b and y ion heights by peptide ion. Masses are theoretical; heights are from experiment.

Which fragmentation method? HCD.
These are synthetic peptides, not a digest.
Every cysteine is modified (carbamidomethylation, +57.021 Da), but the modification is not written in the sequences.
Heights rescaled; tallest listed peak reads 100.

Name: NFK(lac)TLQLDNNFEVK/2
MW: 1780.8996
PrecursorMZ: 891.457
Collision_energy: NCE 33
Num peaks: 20
147.11 18 y1+
246.18 19 y2+
262.12 21 b2+
375.22 12 y3+
433.21 2 y7++
462.23 100 b3+
522.29 16 y4+
563.28 16 b4+
636.34 12 y5+
676.37 3 b5+
750.38 32 y6+
804.43 1 b6+
865.41 47 y7+
917.51 1 b7+
978.49 58 y8+
1106.55 45 y9+
1146.58 2 b9+
1219.63 51 y10+
1320.68 69 y11+
1520.80 17 y12+

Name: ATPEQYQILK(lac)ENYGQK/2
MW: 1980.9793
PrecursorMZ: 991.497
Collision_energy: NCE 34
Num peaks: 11
147.11 33 y1+
173.09 14 b2+
332.19 40 y3+
495.26 43 y4+
609.30 47 y5+
738.34 75 y6+
938.46 94 y7+
1051.54 100 y8+
1164.63 78 y9+
1292.68 56 y10+
1455.75 45 y11+

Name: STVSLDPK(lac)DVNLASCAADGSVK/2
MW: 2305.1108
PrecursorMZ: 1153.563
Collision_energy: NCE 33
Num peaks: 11
147.11 48 y1+
189.09 78 b2+
246.18 23 y2+
288.16 47 b3+
333.21 19 y3+
375.19 61 b4+
390.23 100 y4+
505.26 64 y5+
576.30 41 y6+
603.30 27 b6+
647.34 46 y7+

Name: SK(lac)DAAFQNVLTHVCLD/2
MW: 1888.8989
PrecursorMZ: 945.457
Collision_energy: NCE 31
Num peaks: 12
247.13 18 y2+
288.16 100 b2+
403.18 93 b3+
474.22 9 b4+
478.75 2 y8++
545.26 34 b5+
692.32 5 b6+
744.33 1 y6+
820.38 6 b7+
934.43 2 b8+
1033.49 15 b9+
1483.75 7 b13+

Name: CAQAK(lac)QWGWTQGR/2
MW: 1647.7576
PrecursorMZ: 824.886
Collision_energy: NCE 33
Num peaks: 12
175.12 17 y1+
232.14 21 y2+
360.20 17 y3+
461.25 41 y4+
647.33 18 y5+
704.35 86 y6+
890.43 100 y7+
1002.45 3 b8+
1018.49 90 y8+
1218.60 71 y9+
1289.64 77 y10+
1417.70 22 y11+

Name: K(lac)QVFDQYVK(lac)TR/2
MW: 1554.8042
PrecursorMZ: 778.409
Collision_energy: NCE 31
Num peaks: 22
175.12 20 y1+
276.17 16 y2+
329.18 100 b2+
428.25 44 b3+
476.28 29 y3+
540.77 1 b8++
564.79 1 y8++
575.35 20 y4+
614.32 1 y9++
678.35 1 y10++
690.35 3 b5+
691.35 1 b10++
738.41 22 y5+
818.40 1 b6+
866.47 33 y6+
981.50 44 y7+
1080.54 1 b8+
1128.57 81 y8+
1227.64 80 y9+
1280.65 1 b9+
1355.70 4 y10+
1381.70 1 b10+

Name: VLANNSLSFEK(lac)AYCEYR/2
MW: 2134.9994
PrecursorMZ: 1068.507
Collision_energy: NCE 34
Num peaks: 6
175.12 100 y1+
213.16 81 b2+
284.20 20 b3+
338.18 70 y2+
467.22 18 y3+
599.31 13 b6+

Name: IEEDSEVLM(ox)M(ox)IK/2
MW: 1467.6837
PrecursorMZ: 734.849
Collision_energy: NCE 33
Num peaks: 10
147.11 92 y1+
243.13 100 b2+
260.20 39 y2+
407.23 20 y3+
554.27 23 y4+
667.35 61 y5+
766.42 20 y6+
982.49 21 y8+
1097.52 17 y9+
1226.56 22 y10+

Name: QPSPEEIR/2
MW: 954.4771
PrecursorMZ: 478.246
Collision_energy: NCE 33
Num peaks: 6
175.12 19 y1+
226.12 4 b2+
288.20 32 y2+
417.25 18 y3+
546.29 100 y4+
643.34 9 y5+

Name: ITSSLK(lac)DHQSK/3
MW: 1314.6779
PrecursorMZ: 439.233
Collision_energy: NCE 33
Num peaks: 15
147.11 19 y1+
215.14 18 b2+
234.14 32 y2+
362.20 21 y3+
407.71 22 y6++
464.25 28 y7++
499.26 63 y4+
507.76 30 y8++
551.28 28 y9++
601.80 14 y10++
614.29 63 y5+
814.41 100 y6+
927.49 39 y7+
1014.52 43 y8+
1101.55 6 y9+

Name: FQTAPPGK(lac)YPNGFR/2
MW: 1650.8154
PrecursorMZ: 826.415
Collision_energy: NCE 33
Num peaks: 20
175.12 5 y1+
276.13 33 b2+
322.19 1 y2+
377.18 14 b3+
379.21 2 y3+
448.22 1 b4+
493.25 1 y4+
545.27 1 b5+
554.28 21 y9++
580.29 1 b10++
590.30 15 y5+
602.81 63 y10++
753.37 10 y6+
953.48 3 y7+
1010.51 11 y8+
1062.53 1 b9+
1107.56 35 y9+
1204.61 100 y10+
1275.65 11 y11+
1376.70 21 y12+

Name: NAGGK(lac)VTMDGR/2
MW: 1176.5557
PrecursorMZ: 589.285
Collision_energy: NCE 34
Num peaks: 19
175.12 7 y1+
186.09 37 b2+
232.14 51 y2+
243.11 6 b3+
300.13 7 b4+
347.17 10 y3+
439.72 2 y7++
468.23 1 y8++
478.21 15 y4+
500.25 5 b5+
502.23 2 b10++
532.26 1 y10++
579.26 81 y5+
599.31 1 b6+
678.32 76 y6+
878.44 15 y7+
935.46 30 y8+
992.48 100 y9+
1063.52 4 y10+